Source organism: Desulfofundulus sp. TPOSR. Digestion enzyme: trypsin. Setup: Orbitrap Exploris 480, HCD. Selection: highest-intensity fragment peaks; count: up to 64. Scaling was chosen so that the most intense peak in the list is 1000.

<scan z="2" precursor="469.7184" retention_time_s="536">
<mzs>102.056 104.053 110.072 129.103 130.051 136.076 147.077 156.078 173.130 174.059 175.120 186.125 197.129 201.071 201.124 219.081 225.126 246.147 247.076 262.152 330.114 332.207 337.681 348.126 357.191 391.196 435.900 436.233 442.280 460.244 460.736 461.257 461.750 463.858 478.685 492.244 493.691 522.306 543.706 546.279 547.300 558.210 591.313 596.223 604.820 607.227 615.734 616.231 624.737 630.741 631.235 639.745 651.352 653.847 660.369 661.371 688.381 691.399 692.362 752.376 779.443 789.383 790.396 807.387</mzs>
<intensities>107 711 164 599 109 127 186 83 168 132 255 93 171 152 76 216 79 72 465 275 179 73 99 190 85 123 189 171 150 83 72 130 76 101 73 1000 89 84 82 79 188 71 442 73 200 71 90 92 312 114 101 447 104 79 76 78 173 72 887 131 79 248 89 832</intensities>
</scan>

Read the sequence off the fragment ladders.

The precursor has m/z 469.7184 and charge 2+, which gives a neutral mass of 937.422 Da.

The y series goes from the C-terminus, and its starting value is water plus a proton (19.018):
y1 175.120: +156.102 = R
y2 262.152: +87.032 = S
y3 391.196: +129.044 = E
y4 492.244: +101.048 = T
y5 591.313: +99.069 = V
y6 692.362: +101.049 = T
y7 807.387: +115.025 = D
Whole peptide (MH+) minus the last y ion: 131.04 = M

b series, N-terminal end first, starting from the mass of a proton (1.007):
b2 247.076: +246.069 = a gap that could be D + M
b3 348.126: +101.050 = T

Peptide matched to the spectrum: MDTVTESR, computed mass 937.417 Da.

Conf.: 99%
Matched peaks: 102.056 [immonium E], 104.053 [immonium M], 173.130 [TV-CO internal], 175.120 [y1], 201.124 [TV internal], 219.081 [a2], 247.076 [b2], 262.152 [y2], 330.114 [b3-H2O], 337.681 [y6-H2O²⁺], 348.126 [b3], 391.196 [y3], 492.244 [y4], 591.313 [y5], 692.362 [y6], 789.383 [y7-H2O], 807.387 [y7]